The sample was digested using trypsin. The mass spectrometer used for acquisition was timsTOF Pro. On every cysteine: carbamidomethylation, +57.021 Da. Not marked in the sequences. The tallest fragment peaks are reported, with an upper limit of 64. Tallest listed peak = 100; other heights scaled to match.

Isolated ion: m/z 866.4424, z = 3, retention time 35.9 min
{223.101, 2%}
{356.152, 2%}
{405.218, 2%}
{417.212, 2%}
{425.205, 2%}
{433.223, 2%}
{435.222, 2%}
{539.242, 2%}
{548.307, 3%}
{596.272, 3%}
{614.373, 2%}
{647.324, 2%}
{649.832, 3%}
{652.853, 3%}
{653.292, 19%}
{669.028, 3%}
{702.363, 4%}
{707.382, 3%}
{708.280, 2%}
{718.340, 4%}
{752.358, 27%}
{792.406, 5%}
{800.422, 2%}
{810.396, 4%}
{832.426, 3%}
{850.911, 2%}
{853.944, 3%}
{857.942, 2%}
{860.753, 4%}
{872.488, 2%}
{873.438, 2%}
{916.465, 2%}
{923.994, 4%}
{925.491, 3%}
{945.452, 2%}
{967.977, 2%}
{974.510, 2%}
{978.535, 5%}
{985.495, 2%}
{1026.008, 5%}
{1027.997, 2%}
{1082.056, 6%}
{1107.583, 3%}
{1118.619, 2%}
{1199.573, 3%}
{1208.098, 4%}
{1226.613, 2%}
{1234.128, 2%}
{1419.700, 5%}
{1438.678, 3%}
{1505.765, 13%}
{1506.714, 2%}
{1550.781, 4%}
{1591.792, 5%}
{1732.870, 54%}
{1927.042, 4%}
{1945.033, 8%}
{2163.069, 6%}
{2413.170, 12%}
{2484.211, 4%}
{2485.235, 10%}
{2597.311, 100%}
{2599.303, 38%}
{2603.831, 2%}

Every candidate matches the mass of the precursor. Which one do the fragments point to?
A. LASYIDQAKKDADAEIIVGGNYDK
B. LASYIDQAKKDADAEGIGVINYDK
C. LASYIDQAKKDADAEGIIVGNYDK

A, LASYIDQAKKDADAEIIVGGNYDK. Totals of matched b and y ions: 22 for A, 16 for B and 17 for C.

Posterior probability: 99%
Annotated peaks: 417.212 is b4-H2O, 425.205 is y3, 433.223 is y8^2, 435.222 is b4, 539.242 is y4, 548.307 is b5, 596.272 is y5, 647.324 is y12^2, 652.853 is b12^2, 653.292 is y6, 752.358 is y7, 810.396 is b15^2, 857.942 is b16-H2O^2, 860.753 is prec-NH3^3, 967.977 is y18^2, 978.535 is y9, 1082.056 is y20^2, 1107.583 is y10, 1118.619 is b10, 1419.700 is b13, 1732.870 is b16, 1927.042 is b18-H2O, 1945.033 is b18, 2163.069 is y20, 2413.170 is y22, 2484.211 is y23, 2485.235 is y23+i, 2597.311 is prec